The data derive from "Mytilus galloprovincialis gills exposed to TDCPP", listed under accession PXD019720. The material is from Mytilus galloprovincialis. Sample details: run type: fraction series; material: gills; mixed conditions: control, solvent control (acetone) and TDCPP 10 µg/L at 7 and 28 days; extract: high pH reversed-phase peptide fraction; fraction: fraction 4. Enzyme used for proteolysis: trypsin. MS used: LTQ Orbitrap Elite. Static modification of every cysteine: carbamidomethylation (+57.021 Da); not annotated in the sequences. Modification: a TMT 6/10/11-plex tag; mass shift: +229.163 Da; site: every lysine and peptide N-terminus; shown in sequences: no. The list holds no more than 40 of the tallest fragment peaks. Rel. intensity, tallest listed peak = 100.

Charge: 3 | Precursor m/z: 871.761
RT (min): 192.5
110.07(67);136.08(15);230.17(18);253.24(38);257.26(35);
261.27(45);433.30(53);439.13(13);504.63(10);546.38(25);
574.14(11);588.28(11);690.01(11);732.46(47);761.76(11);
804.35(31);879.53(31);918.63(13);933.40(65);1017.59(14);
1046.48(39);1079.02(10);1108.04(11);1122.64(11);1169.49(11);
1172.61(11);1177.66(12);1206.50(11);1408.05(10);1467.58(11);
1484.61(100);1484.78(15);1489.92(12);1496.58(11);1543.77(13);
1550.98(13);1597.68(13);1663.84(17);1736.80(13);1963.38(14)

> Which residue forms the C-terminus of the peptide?
That is lysine (K).

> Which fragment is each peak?
433.30 y2+
546.38 y3+
732.46 y4+
879.53 y5+
588.28 b3+
804.35 b5+
933.40 b6+
1046.48 b7+
1484.61 b10+
1597.68 b11+
1467.58 b10-NH3+
439.13 CYD internal
110.07 Imm-H
136.08 Imm-Y
230.17 whole tag

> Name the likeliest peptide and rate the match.
NEDSEELCYDLHFWIGK (firm)

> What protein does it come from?
Actin-modulator (MGAL_10B082711, A0A8B6HGI4), residues 84 to 100.